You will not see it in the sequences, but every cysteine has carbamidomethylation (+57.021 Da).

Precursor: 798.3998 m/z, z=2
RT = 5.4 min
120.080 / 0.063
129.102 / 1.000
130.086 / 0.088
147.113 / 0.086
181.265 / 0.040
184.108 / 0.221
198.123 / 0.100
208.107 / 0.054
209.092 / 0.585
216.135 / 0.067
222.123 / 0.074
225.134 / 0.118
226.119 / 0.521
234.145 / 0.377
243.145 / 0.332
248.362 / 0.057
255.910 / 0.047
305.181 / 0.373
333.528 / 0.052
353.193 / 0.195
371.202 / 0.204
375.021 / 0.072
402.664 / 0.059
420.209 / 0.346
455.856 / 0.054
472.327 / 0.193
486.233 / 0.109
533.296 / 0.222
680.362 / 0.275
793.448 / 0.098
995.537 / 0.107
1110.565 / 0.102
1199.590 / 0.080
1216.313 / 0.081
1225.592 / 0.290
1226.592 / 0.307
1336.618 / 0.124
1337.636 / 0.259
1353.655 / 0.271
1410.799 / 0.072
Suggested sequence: NKQDDTTLFIDASK - 99%
Chemical formula: C68H110N18O26 | Theoretical neutral mass: 1594.7839 Da | Error: +0.7 ppm | Precursor neutral mass: 1594.785 Da | Order not shown by the fragments: N1-K2
Peak labels:
mz,ion
120.080,immonium F
129.102,y1-H2O
130.086,y1-NH3
147.113,y1
216.135,y2-H2O
225.134,b2-H2O
226.119,b2-NH3
234.145,y2
243.145,b2
305.181,y3
353.193,b3-H2O
371.202,b3
420.209,y4
486.233,b4
533.296,y5
680.362,y6
793.448,y7
995.537,y9
1110.565,y10
1225.592,y11
1226.592,y11 M+1
1336.618,y12-NH3
1353.655,y12

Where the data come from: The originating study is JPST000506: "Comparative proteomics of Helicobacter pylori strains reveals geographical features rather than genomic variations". Sample details: organism: Helicobacter pylori. Digest: trypsin.